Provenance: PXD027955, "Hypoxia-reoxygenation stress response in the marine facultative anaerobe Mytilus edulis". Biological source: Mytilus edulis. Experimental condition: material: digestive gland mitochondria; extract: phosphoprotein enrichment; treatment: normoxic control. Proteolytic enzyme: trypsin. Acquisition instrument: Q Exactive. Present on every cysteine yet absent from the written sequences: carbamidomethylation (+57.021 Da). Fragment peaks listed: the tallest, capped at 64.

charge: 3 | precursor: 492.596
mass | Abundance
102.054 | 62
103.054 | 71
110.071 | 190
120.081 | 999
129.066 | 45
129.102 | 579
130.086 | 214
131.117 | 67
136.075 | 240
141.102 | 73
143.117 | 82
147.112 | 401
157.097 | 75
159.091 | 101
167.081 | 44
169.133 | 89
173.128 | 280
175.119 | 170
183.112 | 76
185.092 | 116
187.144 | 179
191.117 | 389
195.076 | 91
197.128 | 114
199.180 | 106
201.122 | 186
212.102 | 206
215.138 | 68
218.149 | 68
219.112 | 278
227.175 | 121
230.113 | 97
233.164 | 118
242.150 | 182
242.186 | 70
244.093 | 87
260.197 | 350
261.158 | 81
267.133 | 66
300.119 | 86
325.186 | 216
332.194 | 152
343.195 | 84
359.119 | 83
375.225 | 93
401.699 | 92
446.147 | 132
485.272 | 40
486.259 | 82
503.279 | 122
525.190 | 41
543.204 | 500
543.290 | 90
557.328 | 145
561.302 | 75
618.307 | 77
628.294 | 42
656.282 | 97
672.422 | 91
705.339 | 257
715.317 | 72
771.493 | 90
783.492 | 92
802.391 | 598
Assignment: AFIQTLPSDQDIK (almost certain, 99%)
Formula: C66H106N16O22
Monoisotopic mass: 1474.7668 Da
Backbone bonds with an ion: 10 of 12
Stretches of unproven order: A1-F2, Q4-T5
Identified fragments:
147.112 → y1 +K
260.197 → y2 +I
375.225 → y3 +D
503.279 → y4 +Q
618.307 → y5 +D
705.339 → y6 +S
802.391 → y7 +P
401.699 → y7++
219.112 → b2 +AF
332.194 → b3 +I
561.302 → b5 +QT
129.102 → y1-H2O
130.086 → y1-NH3
242.186 → y2-H2O
485.272 → y4-H2O
486.259 → y4-NH3
543.290 → b5-H2O
191.117 → a2
157.097 → int. PS-CO
167.081 → int. PS-H2O
185.092 → int. PS
187.144 → int. TL-CO
197.128 → int. TL-H2O
212.102 → int. QT-H2O
215.138 → int. TL
230.113 → int. QT
233.164 → int. FI-CO
242.150 → int. IQ
244.093 → int. DQ
261.158 → int. FI
300.119 → int. PSD
325.186 → int. IQT-H2O
343.195 → int. IQT
359.119 → int. DQD
446.147 → int. SDQD
543.204 → int. PSDQD
656.282 → int. PSDQDI
120.081 → Imm-F